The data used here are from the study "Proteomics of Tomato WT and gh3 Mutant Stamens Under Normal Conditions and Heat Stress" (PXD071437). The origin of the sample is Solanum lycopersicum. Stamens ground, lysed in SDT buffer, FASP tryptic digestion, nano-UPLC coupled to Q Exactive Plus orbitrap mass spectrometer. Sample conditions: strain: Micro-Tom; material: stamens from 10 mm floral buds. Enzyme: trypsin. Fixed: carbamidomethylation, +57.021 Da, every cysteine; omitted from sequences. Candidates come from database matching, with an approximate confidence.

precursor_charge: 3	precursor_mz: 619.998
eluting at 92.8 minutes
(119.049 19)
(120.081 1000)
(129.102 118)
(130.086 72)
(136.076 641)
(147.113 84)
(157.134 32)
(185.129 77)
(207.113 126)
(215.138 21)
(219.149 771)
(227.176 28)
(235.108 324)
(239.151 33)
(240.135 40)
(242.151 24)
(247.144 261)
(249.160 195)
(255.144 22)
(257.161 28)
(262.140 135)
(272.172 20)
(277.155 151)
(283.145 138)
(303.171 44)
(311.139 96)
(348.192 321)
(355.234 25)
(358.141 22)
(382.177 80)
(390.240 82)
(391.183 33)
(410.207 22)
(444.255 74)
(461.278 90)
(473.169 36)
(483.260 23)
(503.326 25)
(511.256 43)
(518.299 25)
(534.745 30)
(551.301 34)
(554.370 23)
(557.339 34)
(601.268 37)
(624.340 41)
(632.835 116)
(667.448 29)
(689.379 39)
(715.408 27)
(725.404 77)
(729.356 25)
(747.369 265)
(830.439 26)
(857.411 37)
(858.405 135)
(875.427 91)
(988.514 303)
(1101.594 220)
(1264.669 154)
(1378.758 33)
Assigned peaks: immonium F 120.081, y1-18 129.102, y1-17 130.086, immonium Y 136.076, y1 147.113, internal-AL-28 157.134, internal-AL 185.129, internal-YA-28 207.113, a2 219.149, internal-LL 227.176, internal-YA 235.108, internal-LQ 242.151, b2 247.144, internal-LY-28 249.160, y2 262.140, internal-LY 277.155, internal-FY-28 283.145, internal-FY 311.139, internal-YAL 348.192, internal-LLQ 355.234, internal-PME 358.141, internal-FYA 382.177, internal-LYL 390.240, y3 391.183, b3 410.207, internal-ALYL 461.278, internal-PMED 473.169, internal-LYLL 503.326, internal-YALY 511.256, internal-YLLQ 518.299, y9(2+) 551.301, y5-18 601.268, y10(2+) 632.835, y11(2+) 689.379, b12-18(2+) 725.404, y6-18 729.356, y6 747.369, y7-18 857.411, y7-17 858.405, y7 875.427, y8 988.514, y9 1101.594, y10 1264.669
Hits:
- VFYALYLLQKPMEDK [secure]
Mods: none
Molecular formula: C89H136N18O23S
Theoretical neutral mass: 1856.9746 Da
Cleavages seen: 11 of 14
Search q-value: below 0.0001
Order not shown by the fragments: V1-F2, K10-M12
Apparently also in the isolation window: KAGLIALFDVDGTLTAPR [z=3] - b3 257.161, y2 272.172, y4 444.255, b6 554.370, y5 557.339, b7 667.448, y7 715.408, y8 830.439